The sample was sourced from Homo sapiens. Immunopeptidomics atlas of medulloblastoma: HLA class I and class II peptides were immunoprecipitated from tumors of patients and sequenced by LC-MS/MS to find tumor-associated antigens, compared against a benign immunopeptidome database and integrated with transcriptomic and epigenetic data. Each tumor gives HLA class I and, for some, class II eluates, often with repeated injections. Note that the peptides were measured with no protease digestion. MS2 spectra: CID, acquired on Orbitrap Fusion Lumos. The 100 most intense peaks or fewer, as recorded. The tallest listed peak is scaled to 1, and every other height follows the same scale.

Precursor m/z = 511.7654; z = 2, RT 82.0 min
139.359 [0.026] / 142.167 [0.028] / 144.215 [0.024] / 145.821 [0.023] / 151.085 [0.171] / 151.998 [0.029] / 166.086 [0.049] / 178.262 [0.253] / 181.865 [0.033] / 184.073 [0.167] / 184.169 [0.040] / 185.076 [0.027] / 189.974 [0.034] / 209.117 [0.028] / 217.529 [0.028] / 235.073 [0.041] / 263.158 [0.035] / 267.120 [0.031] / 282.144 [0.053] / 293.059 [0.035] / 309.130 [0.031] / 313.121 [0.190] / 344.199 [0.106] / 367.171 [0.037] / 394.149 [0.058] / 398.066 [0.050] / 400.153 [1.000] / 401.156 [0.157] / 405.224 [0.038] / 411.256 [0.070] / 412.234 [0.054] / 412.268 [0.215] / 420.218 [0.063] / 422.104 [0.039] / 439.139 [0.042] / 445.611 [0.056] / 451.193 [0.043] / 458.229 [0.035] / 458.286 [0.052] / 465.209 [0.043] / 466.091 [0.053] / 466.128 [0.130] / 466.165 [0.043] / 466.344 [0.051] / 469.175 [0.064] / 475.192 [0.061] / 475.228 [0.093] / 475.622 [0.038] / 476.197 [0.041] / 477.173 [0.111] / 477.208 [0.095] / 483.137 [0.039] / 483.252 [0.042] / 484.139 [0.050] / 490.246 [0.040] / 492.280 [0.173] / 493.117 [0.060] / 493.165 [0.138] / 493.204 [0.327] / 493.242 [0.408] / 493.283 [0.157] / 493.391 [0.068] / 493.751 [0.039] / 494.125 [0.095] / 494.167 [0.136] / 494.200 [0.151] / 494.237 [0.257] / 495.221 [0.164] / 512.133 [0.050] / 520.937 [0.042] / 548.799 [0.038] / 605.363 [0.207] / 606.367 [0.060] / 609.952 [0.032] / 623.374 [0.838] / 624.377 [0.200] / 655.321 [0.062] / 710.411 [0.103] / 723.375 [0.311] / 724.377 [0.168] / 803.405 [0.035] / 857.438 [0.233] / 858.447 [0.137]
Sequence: EVAPILSM[+15.9949]F [99%]
Molecular formula: C47H75N9O14S | Error: +0.8 ppm | Share of listed intensity explained: 45% | Backbone bonds with an ion: 4 of 8 | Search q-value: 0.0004 | Organism: Homo sapiens | Observed mass: 1021.516 Da
Assignments: y_1 166.086, SM[+15.9949] internal 235.073, b_3-18 282.144, y_2 313.121, y_3 400.153, y_3 13C 401.156, PILS internal 411.256, b_5-18 492.280, y_4-18 495.221, b_6-18 605.363, b_6-18 13C 606.367, b_6 623.374, b_6 13C 624.377, b_7 710.411, y_6 723.375, y_6 13C 724.377, b_8 857.438, b_8 13C 858.447